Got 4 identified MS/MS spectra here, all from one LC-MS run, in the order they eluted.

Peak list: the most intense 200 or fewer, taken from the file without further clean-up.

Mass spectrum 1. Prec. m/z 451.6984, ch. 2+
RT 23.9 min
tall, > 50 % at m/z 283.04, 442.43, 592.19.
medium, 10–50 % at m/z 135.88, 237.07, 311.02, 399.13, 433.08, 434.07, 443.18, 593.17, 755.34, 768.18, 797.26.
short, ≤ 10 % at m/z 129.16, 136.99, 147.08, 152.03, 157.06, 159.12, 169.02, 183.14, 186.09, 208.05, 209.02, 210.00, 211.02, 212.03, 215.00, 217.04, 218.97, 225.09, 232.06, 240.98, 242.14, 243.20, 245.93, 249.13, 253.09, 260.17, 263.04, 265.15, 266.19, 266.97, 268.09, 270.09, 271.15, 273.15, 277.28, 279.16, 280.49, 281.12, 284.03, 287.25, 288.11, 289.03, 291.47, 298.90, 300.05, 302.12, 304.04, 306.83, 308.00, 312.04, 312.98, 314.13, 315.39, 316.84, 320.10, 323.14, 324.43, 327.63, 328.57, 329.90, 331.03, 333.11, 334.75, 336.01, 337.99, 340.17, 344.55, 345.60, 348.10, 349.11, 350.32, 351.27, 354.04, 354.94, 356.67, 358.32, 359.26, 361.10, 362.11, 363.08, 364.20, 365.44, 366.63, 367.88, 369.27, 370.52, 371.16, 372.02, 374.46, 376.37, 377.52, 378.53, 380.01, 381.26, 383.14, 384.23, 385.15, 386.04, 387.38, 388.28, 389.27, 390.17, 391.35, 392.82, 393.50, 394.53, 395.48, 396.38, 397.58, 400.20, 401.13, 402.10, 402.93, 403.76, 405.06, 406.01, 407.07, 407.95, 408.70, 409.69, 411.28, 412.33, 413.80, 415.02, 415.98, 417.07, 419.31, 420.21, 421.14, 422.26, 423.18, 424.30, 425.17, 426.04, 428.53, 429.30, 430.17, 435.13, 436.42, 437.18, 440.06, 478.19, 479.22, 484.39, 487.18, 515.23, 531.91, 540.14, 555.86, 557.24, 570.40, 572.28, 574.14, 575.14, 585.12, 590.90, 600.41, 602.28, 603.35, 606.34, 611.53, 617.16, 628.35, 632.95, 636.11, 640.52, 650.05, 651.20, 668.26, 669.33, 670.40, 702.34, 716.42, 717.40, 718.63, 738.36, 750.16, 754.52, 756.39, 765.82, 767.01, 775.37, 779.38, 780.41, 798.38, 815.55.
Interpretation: FYNDKES (confidence 0.99)
Elemental formula: C40H55N9O15
Calculated monoisotopic mass: 901.3818 Da
Share of listed intensity explained: 43%
Cleavages seen: 6 of 6
Neutral mass: 901.382 Da
Cleavage: one end was not made by the enzyme
Fragment annotation: 592.19 y5, 442.43 precursor-H2O²⁺, 283.04 a2, 311.02 b2, 797.26 b6, 399.13 b6²⁺, 593.17 y5 13C, 755.34 y6, 135.88 imm Y, 407.07 b3-H2O, 478.19 y4, 574.14 y5-H2O, 425.17 b3, 363.08 y3, 668.26 b5, 798.38 b6 13C, 756.39 y6 13C, 540.14 b4, 426.04 b3 13C, 479.22 y4 13C, 364.20 y3 13C

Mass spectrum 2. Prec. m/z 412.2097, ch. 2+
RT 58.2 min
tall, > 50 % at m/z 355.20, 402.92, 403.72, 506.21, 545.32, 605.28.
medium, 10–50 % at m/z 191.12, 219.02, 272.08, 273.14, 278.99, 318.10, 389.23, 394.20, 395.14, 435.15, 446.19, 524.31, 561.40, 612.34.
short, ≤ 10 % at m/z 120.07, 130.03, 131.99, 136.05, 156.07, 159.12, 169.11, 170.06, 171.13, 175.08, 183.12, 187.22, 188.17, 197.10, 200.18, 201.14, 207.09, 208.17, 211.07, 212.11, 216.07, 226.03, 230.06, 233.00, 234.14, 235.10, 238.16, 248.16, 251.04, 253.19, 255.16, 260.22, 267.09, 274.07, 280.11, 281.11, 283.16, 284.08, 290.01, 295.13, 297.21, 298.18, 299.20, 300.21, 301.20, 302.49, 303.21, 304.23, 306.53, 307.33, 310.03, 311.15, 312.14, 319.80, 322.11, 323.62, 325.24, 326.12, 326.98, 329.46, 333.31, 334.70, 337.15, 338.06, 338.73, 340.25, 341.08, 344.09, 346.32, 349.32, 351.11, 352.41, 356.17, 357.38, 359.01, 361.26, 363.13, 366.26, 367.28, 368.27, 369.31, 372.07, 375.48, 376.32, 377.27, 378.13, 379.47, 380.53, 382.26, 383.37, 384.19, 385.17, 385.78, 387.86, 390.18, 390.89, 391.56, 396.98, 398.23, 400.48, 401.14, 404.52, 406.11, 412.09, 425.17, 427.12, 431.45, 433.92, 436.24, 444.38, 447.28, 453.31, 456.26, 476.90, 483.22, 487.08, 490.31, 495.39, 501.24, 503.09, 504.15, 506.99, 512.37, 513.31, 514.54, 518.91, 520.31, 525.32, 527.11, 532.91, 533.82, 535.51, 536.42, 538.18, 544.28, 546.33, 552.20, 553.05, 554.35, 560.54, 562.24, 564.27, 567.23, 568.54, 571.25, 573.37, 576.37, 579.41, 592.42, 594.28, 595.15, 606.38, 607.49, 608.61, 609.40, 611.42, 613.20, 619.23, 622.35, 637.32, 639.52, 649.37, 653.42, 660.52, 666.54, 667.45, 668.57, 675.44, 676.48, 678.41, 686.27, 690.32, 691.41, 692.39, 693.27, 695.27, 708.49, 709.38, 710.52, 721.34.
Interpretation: AFVAMER (confidence 0.99)
Elemental formula: C36H58N10O10S
Calculated monoisotopic mass: 822.4058 Da
Share of listed intensity explained: 31%
Cleavages seen: 4 of 6
Neutral mass: 822.405 Da
Cleavage: one end was not made by the enzyme
Fragment annotation: 605.28 y5, 506.21 y4, 402.92 precursor-H2O²⁺, 219.02 b2, 389.23 b4, 191.12 a2, 435.15 y3, 318.10 b3, 300.21 b3-H2O, 120.07 imm F, 520.31 b5, 390.18 b4 13C, 606.38 y5 13C, 436.24 y3 13C

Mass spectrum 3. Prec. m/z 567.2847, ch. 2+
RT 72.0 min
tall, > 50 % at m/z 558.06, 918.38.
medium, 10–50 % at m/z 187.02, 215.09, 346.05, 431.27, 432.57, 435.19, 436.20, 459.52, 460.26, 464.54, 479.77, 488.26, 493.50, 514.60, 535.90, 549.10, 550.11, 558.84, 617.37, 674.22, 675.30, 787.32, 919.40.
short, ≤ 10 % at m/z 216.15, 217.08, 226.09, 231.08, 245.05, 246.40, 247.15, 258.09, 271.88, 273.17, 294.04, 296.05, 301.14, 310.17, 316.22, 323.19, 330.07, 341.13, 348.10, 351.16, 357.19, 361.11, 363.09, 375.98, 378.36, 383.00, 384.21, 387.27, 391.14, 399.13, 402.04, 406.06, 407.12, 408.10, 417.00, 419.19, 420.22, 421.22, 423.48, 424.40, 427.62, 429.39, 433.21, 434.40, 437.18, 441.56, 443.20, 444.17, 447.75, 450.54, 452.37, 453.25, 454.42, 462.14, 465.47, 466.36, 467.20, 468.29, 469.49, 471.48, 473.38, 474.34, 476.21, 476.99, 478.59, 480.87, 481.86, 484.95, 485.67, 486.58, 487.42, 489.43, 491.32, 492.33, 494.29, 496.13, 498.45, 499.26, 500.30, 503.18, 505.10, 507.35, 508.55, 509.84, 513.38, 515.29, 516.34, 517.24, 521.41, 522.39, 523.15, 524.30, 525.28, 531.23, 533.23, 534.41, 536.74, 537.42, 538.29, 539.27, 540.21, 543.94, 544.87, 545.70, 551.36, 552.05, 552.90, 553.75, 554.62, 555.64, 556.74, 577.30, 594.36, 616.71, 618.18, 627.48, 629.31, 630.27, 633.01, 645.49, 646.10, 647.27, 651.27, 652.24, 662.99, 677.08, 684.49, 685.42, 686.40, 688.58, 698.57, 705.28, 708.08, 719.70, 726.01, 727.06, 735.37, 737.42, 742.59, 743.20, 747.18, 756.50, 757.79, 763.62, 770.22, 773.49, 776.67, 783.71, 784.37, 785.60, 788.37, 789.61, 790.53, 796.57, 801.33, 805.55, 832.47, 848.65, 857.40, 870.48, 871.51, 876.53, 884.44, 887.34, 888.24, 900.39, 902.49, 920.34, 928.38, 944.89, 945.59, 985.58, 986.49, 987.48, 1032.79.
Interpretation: TIMIGEPDEK via the M+1 peak (confidence 0.99)
Elemental formula: C48H81N11O18S
Calculated monoisotopic mass: 1131.5482 Da
Share of listed intensity explained: 33%
Cleavages seen: 7 of 9
Neutral mass: 1132.555 Da (M+1 peak)
Fragment annotation: 558.06 precursor-H2O²⁺, 918.38 y8, 674.22 y6, 459.52 y8²⁺, 787.32 y7, 919.40 y8 13C, 187.02 a2, 346.05 b3, 675.30 y6 13C, 431.27 a4, 215.09 b2, 488.26 y4, 788.37 y7 13C, 986.49 b9, 857.40 b8, 987.48 b9 13C, 391.14 y3, 900.39 y8-H2O

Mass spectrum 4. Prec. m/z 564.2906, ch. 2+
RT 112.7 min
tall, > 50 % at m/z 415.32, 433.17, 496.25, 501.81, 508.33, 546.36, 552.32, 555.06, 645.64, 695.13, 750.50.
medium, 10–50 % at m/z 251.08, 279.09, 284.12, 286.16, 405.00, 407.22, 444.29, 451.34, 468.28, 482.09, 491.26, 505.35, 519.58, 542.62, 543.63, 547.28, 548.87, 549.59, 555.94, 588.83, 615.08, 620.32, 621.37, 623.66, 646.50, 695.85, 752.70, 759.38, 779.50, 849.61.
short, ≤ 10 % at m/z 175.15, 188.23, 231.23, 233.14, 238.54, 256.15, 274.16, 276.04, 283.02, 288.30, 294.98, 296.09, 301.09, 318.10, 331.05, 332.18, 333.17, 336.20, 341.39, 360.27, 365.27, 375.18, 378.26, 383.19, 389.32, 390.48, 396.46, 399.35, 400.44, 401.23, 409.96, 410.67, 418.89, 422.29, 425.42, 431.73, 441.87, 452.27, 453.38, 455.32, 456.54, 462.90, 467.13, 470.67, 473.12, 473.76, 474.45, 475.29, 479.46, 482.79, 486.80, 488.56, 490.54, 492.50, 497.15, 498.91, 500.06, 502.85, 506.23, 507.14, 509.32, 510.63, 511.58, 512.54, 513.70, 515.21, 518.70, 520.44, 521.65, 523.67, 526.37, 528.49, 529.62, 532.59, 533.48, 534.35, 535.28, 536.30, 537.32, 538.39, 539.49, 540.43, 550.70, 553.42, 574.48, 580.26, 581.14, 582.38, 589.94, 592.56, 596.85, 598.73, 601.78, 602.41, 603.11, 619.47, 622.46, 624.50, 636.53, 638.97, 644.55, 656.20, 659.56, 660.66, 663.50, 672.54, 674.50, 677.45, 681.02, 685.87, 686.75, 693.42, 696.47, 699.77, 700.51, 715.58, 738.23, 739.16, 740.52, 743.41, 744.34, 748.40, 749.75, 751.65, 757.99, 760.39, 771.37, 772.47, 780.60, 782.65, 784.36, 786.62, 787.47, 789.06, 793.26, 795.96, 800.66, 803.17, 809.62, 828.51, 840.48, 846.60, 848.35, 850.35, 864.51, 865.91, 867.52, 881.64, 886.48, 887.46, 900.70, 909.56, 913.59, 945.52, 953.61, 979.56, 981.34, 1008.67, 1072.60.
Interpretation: N(deam)YVELGYIR (confidence 0.98)
Elemental formula: C52H78N12O16
Calculated monoisotopic mass: 1126.5659 Da
Share of listed intensity explained: 19%
Cleavages seen: 7 of 8
Neutral mass: 1126.567 Da
Fragment annotation: 750.50 y6, 508.33 y4, 555.06 precursor-H2O²⁺, 621.37 y5, 849.61 y7, 451.34 y3, 620.32 b5, 251.08 a2, 279.09 b2, 507.14 b4 or y8²⁺, 677.45 b6, 751.65 y6 13C, 509.32 y4 13C, 622.46 y5 13C, 840.48 b7, 175.15 y1, 378.26 b3, 452.27 y3 13C, 288.30 y2, 953.61 b8

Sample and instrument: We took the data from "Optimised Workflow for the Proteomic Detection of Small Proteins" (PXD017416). Sample details: organism: Bacillus subtilis; strain: 168 trp+; material: cells; extract: Arg-C digest; method: LTQ Orbitrap Elite, CID. Fragmentation = CID. Fragment m/z values are accurate only to about 0.5.